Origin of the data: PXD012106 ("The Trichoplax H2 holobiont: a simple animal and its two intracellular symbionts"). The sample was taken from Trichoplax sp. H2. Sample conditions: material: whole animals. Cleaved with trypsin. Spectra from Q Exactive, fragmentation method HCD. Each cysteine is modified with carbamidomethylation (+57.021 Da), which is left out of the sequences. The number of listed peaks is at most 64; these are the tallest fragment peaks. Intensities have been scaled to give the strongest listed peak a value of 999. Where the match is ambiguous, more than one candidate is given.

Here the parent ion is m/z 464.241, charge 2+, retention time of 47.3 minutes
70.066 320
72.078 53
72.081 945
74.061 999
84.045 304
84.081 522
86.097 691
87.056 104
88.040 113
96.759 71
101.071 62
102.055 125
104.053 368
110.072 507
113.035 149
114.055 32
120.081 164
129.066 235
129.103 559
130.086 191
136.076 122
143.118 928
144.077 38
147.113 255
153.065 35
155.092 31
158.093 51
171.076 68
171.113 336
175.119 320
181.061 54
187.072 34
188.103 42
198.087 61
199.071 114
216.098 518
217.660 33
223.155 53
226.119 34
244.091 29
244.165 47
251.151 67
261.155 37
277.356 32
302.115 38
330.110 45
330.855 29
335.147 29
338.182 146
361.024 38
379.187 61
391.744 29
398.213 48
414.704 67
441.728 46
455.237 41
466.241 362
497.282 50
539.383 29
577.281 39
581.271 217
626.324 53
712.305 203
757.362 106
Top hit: GLMEVHNK (99%)
Modified residues: none | Elemental formula: C39H66N12O12S | Monoisotopic mass: 926.4644 Da | Bonds covered: 6 of 7 | From protein: Glucosamine-6-phosphate isomerase (TRIADDRAFT_33724, B3SD61) | Measured neutral mass: 926.467 Da | Order not fixed by the main ion series: G1-L2
Fragment matches:
70.066 320 = ?
72.078 53 = ?
72.081 945 = immonium V
74.061 999 = ?
84.045 304 = immonium E-H2O
84.081 522 = immonium K-NH3
86.097 691 = immonium L/I
87.056 104 = immonium N
88.040 113 = ?
96.759 71 = ?
101.071 62 = ?
102.055 125 = immonium E
104.053 368 = immonium M
110.072 507 = immonium H
113.035 149 = ?
114.055 32 = ?
120.081 164 = ?
129.066 235 = ?
129.103 559 = y1-H2O+
130.086 191 = y1-NH3+
136.076 122 = ?
143.118 928 = a2+
144.077 38 = ?
147.113 255 = y1+
153.065 35 = ?
155.092 31 = ?
158.093 51 = ?
171.076 68 = ?
171.113 336 = b2+
175.119 320 = ?
181.061 54 = ?
187.072 34 = ?
188.103 42 = ?
198.087 61 = ?
199.071 114 = ?
216.098 518 = ?
217.660 33 = ?
223.155 53 = ?
226.119 34 = ?
244.091 29 = ?
244.165 47 = ?
251.151 67 = ?
261.155 37 = y2+
277.356 32 = ?
302.115 38 = ?
330.110 45 = ?
330.855 29 = ?
335.147 29 = ?
338.182 146 = ?
361.024 38 = ?
379.187 61 = y6++
391.744 29 = ?
398.213 48 = y3+
414.704 67 = ?
441.728 46 = ?
455.237 41 = prec-H2O++
466.241 362 = ?
497.282 50 = y4+
539.383 29 = ?
577.281 39 = ?
581.271 217 = ?
626.324 53 = y5+
712.305 203 = ?
757.362 106 = y6+